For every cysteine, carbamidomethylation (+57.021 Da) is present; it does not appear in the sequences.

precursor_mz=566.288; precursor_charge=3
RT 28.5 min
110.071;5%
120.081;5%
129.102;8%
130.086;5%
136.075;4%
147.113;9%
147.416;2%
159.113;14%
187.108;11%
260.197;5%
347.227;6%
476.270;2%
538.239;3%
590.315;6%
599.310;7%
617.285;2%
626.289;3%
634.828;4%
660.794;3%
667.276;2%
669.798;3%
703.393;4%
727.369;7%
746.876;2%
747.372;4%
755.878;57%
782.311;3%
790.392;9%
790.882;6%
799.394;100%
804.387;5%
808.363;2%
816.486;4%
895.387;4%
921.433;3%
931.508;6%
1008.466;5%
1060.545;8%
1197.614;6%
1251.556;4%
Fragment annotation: 147.113 -> y_1, 260.197 -> y_2, 347.227 -> y_3, 476.270 -> y_4, 590.315 -> y_5, 703.393 -> y_6, 816.486 -> y_7, 931.508 -> y_8, 1060.545 -> y_9, 1197.614 -> y_10, 599.310 -> y_10^2, 634.828 -> y_11^2, 727.369 -> y_13^2, 755.878 -> y_14^2, 799.394 -> y_15^2, 187.108 -> b_2, 129.102 -> y_1-18, 130.086 -> y_1-17, 746.876 -> y_14-18^2, 747.372 -> y_14-17^2, 790.392 -> y_15-18^2, 790.882 -> y_15-17^2, 159.113 -> a_2, 110.071 -> immonium H
Sequence: VSGGQAHEDLLNESIK, probability 0.99
Modifications: none
Monoisotopic mass: 1695.8428 Da
Intensity explained: 84%
Bonds covered: 14 of 15
Measured neutral mass: 1695.842 Da

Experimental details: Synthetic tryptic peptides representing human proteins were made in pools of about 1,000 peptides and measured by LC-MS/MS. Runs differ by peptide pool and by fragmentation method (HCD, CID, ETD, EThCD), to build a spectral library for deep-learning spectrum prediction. Experimental condition: run type: standard; material: synthetic tryptic peptide pool. Recorded with HCD fragmentation (instrument: Orbitrap Fusion ETD). Origin: chemical peptide synthesis.